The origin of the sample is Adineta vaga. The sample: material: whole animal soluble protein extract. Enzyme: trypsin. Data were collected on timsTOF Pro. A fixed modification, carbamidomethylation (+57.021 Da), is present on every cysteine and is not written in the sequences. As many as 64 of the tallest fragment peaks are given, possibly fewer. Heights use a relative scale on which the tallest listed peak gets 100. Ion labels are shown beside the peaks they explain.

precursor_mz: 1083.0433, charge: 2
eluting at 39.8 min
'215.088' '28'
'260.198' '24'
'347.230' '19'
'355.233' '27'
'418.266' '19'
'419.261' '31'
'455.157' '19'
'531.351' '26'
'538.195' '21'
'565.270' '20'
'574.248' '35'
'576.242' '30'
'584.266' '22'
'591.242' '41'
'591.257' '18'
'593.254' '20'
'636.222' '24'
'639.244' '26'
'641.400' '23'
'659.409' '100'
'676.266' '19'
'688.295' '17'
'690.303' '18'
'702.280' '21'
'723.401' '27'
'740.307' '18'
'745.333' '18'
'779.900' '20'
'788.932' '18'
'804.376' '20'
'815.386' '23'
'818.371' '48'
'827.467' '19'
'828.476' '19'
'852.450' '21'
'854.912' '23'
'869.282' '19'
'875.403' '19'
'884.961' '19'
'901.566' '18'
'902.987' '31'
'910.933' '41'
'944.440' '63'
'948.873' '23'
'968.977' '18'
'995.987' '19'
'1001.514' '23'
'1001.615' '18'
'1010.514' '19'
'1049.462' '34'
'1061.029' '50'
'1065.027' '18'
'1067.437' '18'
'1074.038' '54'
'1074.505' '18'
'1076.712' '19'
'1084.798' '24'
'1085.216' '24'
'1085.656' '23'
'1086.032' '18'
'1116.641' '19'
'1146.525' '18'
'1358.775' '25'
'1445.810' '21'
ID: no peptide assigned